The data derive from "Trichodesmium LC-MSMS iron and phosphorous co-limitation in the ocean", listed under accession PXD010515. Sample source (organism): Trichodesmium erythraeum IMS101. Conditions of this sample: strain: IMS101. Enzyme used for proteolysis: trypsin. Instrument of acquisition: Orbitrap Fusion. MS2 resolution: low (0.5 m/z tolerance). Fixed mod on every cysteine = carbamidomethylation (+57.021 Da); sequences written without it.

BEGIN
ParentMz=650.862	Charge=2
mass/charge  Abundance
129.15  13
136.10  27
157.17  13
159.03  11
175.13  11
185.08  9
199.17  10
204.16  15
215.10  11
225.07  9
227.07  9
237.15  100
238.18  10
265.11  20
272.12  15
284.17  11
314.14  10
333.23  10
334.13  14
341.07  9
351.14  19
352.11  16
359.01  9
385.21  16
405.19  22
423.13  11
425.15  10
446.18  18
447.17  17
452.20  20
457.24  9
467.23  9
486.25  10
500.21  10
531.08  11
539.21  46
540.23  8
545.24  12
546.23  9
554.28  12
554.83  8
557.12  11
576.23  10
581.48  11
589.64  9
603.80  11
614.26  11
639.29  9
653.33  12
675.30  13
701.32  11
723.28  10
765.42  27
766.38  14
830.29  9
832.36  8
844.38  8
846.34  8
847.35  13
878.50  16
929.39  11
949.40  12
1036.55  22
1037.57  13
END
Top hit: TYSAIILSTFGK (99%)
Mods: none | Chemical formula: C61H97N13O18 | Calculated mass: 1299.7075 Da | Matched intensity: 46% | Bond coverage: 8 of 11 | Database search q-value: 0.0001 | Source protein: Filamentous haemagglutinin family outer membrane protein (Tery_3487, Q10YU7) | Position in protein: 369-380 | Species: Trichodesmium erythraeum | Stretches of unproven order: T1-Y2, G11-K12
Peak annotations:
immonium Y	136.10
y2	204.16
a2	237.15
b2	265.11
b3-H2O or y3-NH3	334.13
y3	351.14
b3	352.11
b4-H2O	405.19
b4	423.13
y4	452.20
y5	539.21
y5 M+1	540.23
y7	765.42
y7 M+1	766.38
y8	878.50
y9	949.40
y10	1036.55
y10 M+1	1037.57